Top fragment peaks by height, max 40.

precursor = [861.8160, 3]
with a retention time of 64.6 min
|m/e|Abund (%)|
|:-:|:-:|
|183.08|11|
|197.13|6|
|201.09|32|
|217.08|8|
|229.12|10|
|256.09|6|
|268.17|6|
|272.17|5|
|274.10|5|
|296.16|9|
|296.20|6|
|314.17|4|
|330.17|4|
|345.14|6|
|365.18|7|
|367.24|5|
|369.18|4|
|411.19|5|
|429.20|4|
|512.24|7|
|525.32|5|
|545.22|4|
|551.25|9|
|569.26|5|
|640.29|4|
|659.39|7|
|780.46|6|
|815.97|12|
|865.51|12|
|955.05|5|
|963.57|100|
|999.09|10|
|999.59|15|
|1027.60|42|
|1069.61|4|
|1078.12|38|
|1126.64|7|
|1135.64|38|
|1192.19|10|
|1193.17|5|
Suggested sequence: EALDTGAPVVALESTIIAHGLPRPR, 99%
Mods: none | Elemental formula: C114H191N33O35 | Mass error: +3.1 ppm | Matched intensity: 93% | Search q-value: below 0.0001
Peak labels: 272.17 y2; 659.39 y12^2; 780.46 y14^2; 815.97 y15^2; 865.51 y16^2; 963.57 y18^2; 999.09 y19^2; 1027.60 y20^2; 1078.12 y21^2; 1135.64 y22^2; 1192.19 y23^2; 201.09 b2; 314.17 b3; 429.20 b4; 999.59 y9-17; 955.05 y18-17^2; 1069.61 y21-17^2; 1126.64 y22-18^2; 183.08 b2-18; 296.16 b3-18; 411.19 b4-18; 512.24 b5-18; 569.26 b6-18; 640.29 b7-18; 197.13 PV internal; 217.08 DT internal; 229.12 LD internal; 256.09 DTG-18 internal; 268.17 APV internal; 274.10 DTG internal; 296.20 PVV internal; 330.17 LDT internal; 345.14 DTGA internal; 367.24 APVV internal

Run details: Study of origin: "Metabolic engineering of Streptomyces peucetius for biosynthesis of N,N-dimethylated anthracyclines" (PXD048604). Source species: Streptomyces peucetius subsp. caesius. The industrial Streptomyces peucetius strain G001 was engineered with aclarubicin and rhodomycin pathway genes and a dnrS deletion to produce N,N-dimethylated anthracyclines. Label-free quantitative proteomics of the engineered strain MAG304, grown in E1 medium and harvested after 2, 3 or 4 days, was used to check whether the P450 DoxA is abundant enough. Proteins were cut into peptides with trypsin. The measurements used Q Exactive HF as the mass spectrometer and HCD for fragmentation.